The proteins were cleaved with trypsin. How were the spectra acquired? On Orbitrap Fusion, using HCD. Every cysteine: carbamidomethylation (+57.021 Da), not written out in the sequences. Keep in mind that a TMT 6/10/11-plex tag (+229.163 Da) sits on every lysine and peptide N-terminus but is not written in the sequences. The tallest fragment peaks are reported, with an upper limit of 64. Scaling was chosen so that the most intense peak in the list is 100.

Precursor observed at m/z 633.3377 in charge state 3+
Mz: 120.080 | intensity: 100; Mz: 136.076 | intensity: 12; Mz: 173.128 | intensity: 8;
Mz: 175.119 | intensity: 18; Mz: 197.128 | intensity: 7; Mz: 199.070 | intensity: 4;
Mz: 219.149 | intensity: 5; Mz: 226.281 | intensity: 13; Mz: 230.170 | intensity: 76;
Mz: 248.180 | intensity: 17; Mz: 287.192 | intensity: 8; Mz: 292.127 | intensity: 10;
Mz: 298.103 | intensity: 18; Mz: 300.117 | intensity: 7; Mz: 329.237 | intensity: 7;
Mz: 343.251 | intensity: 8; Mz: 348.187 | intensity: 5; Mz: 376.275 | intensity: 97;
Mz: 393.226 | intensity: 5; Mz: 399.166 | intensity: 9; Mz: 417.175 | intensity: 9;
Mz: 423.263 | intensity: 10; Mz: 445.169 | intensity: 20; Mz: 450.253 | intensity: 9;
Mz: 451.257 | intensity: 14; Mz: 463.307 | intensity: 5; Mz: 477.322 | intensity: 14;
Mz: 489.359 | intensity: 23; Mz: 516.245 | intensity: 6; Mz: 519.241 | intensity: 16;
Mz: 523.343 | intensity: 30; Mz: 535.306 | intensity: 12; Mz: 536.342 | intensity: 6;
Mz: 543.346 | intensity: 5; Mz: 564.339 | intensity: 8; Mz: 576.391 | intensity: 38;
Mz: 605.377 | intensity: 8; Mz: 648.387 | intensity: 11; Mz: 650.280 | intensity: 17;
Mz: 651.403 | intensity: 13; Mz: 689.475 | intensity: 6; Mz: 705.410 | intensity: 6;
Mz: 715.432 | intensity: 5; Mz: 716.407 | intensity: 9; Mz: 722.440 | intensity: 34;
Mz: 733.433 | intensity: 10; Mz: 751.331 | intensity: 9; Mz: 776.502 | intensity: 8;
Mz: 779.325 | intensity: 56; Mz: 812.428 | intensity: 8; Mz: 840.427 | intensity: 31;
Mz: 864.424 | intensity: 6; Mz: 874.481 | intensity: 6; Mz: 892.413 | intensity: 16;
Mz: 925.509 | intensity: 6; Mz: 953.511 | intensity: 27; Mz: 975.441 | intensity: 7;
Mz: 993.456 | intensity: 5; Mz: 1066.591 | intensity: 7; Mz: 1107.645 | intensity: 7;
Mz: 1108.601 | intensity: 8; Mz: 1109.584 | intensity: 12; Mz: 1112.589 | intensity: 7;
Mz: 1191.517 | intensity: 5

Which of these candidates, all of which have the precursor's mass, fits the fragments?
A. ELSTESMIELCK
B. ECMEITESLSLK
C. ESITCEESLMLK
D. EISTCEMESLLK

B fits best. b and y ions matched in the spectrum: 2 for A, 10 for B, 2 for C and 3 for D.

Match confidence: almost certain
Assigned peaks: 376.28 -> y1 | 489.36 -> y2 | 576.39 -> y3 | 689.48 -> y4 | 776.50 -> y5 | 519.24 -> b2 | 650.28 -> b3 | 779.33 -> b4 | 892.41 -> b5 | 993.46 -> b6 | 975.44 -> b6-H2O | 1191.52 -> b8-H2O | 751.33 -> a4 | 230.17 -> tag ion